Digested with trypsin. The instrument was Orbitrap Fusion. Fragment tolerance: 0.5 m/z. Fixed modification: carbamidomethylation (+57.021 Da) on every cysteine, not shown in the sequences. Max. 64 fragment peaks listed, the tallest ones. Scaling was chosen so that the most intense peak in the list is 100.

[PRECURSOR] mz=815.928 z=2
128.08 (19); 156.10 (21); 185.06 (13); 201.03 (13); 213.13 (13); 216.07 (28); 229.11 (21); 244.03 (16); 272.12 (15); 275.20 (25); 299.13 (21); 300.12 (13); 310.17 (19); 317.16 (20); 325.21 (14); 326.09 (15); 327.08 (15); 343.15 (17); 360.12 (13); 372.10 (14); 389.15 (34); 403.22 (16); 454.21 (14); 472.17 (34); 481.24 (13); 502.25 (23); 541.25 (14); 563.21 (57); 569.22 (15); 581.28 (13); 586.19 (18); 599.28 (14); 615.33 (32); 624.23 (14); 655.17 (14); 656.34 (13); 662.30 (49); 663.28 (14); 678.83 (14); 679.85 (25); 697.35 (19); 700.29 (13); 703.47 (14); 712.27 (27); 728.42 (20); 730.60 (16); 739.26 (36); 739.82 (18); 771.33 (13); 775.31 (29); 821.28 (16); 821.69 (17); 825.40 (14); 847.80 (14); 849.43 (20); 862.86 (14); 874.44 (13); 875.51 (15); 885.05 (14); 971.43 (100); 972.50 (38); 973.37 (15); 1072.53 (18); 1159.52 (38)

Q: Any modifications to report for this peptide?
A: Yes, the peptide carries acetylation on the N-terminus.

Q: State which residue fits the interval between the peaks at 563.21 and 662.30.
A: The match is valine (V): gap 99.09, residue mass 99.07.

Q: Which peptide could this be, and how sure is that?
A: (+42.01)-ISQTSTPVIVCGAAGK
Assignment confidence: 0.99
Not ruled out: none

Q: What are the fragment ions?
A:
* 128.08 = a1
* 156.10 = b1
* 275.20 = y3
* 343.15 = a3
* 403.22 = y5
* 454.21 = b4-H2O
* 472.17 = b4
* 541.25 = b5-H2O
* 563.21 = y6
* 662.30 = y7
* 663.28 = y7 M+1
* 739.26 = b7-H2O
* 775.31 = y8
* 874.44 = y9
* 971.43 = y10
* 972.50 = y10 M+1
* 1072.53 = y11
* 1159.52 = y12

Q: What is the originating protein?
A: 4-hydroxy-tetrahydrodipicolinate reductase (dapB, Q10YI1), residues 2 to 17.